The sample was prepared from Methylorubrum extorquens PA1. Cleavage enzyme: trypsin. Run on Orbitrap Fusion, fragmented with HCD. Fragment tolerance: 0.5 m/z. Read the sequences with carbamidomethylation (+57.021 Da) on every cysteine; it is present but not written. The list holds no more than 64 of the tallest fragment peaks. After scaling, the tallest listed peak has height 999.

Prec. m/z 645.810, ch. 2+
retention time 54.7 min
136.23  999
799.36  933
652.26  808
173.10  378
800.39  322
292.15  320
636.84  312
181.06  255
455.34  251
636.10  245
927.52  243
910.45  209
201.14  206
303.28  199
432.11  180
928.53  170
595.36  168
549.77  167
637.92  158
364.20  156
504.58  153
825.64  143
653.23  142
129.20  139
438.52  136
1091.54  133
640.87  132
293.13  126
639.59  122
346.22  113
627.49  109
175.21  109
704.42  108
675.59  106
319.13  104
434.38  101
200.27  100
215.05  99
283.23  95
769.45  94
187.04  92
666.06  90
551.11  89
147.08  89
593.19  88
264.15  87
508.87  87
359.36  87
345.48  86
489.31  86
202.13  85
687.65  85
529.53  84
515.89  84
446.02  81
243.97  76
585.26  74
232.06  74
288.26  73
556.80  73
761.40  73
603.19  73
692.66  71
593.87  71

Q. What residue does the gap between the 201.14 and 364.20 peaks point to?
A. The observed gap, 163.06, agrees with the residue mass of tyrosine (Y), 163.06.

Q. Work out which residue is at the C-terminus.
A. R, arginine.

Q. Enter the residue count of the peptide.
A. The peptide has 11 residues.

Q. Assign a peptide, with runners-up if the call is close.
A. SLYQFGYEAGR - 99%

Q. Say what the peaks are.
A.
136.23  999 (immonium Y)
799.36  933 (y7)
652.26  808 (y6)
173.10  378 (a2)
800.39  322 (y7 M+1)
292.15  320 (n/a)
636.84  312 (precursor-H2O 2+)
181.06  255 (n/a)
455.34  251 (n/a)
636.10  245 (n/a)
927.52  243 (y8)
910.45  209 (y8-NH3)
201.14  206 (b2)
303.28  199 (y3)
432.11  180 (y4)
928.53  170 (y8 M+1)
595.36  168 (y5)
549.77  167 (n/a)
637.92  158 (n/a)
364.20  156 (b3)
504.58  153 (n/a)
825.64  143 (n/a)
653.23  142 (y6 M+1)
129.20  139 (n/a)
438.52  136 (n/a)
1091.54  133 (n/a)
640.87  132 (n/a)
293.13  126 (n/a)
639.59  122 (n/a)
346.22  113 (b3-H2O)
627.49  109 (n/a)
175.21  109 (y1)
704.42  108 (n/a)
675.59  106 (n/a)
319.13  104 (n/a)
434.38  101 (n/a)
200.27  100 (n/a)
215.05  99 (y2-NH3)
283.23  95 (n/a)
769.45  94 (n/a)
187.04  92 (n/a)
666.06  90 (n/a)
551.11  89 (n/a)
147.08  89 (n/a)
593.19  88 (n/a)
264.15  87 (n/a)
508.87  87 (n/a)
359.36  87 (n/a)
345.48  86 (n/a)
489.31  86 (n/a)
202.13  85 (n/a)
687.65  85 (n/a)
529.53  84 (n/a)
515.89  84 (n/a)
446.02  81 (n/a)
243.97  76 (n/a)
585.26  74 (n/a)
232.06  74 (y2)
288.26  73 (n/a)
556.80  73 (n/a)
761.40  73 (n/a)
603.19  73 (n/a)
692.66  71 (n/a)
593.87  71 (n/a)

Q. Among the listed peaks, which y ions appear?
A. y1, y2, y3, y4, y5, y6, y7 and y8.

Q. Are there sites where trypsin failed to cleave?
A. Count: 0.